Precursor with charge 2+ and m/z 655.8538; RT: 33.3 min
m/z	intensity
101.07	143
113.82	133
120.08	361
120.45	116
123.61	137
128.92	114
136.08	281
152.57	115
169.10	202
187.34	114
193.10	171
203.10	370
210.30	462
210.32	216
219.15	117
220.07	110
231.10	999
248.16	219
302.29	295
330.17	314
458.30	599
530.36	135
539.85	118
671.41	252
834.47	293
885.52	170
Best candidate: TEVFYGGVPITK (prob. 0.99)
Elemental formula: C62H95N13O18 | Calculated mass: 1309.6918 Da | Precursor mass error: +0.9 ppm | Cleavages seen: 6 of 11 | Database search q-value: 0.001 | Stretches of unproven order: T1-E2, G6-V8, P9-I10, T11-K12
Fragment annotation:
  231.10 b2
  458.30 y4
  203.10 a2
  120.08 imm. F
  330.17 b3
  834.47 y8
  136.08 imm. Y
  671.41 y7
  248.16 y2

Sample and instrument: Species in the dataset: Hordeum vulgare and Rhizopus arrhizus. Recorded for this sample: treatment: solid-state fermentation with Rhizopus oryzae; material: brewer's spent grain. Digestion: trypsin. Setup: Q Exactive HF, HCD.